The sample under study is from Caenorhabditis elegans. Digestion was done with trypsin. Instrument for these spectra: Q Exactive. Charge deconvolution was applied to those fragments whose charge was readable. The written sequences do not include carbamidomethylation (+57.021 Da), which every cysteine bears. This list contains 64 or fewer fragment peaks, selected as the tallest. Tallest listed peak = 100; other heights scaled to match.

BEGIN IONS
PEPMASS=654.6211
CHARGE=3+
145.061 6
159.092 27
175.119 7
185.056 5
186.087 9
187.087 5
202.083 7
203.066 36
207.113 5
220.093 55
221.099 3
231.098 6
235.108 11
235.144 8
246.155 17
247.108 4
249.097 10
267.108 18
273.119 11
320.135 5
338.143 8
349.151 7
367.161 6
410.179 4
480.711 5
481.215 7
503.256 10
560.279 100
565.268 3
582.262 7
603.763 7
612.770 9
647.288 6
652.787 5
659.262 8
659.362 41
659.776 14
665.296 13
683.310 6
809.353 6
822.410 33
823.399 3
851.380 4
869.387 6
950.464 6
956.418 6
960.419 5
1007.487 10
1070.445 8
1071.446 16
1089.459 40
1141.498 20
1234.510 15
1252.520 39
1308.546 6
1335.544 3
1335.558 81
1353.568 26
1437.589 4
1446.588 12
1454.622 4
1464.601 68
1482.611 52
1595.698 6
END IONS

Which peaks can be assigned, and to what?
[(202.083, "y2-H2O"), (203.066, "y2-NH3"), (207.113, "int. FS-CO"), (220.093, "y2"), (231.098, "int. TE"), (235.108, "int. FS"), (249.097, "b2-H2O"), (267.108, "b2"), (320.135, "b3-H2O"), (338.143, "b3"), (349.151, "y3-H2O"), (367.161, "y3"), (480.711, "b8²⁺"), (565.268, "b5"), (960.419, "b8"), (1071.446, "b9-H2O"), (1089.459, "b9"), (1234.510, "b10-H2O"), (1252.520, "b10"), (1335.558, "b11-H2O"), (1353.568, "b11"), (1454.622, "a12"), (1464.601, "b12-H2O"), (1482.611, "b12"), (1595.698, "b13")]

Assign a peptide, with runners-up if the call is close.
EHAVQHEEEYTELFSN
Reliability: confident

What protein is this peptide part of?
Propionyl-CoA carboxylase beta chain, mitochondrial (pccb-1, Q20676), residues 474 to 489.

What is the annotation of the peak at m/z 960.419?
m/z 960.419 is labelled b8, which refers to the first 8 residues (EHAVQHEE), charge 1+.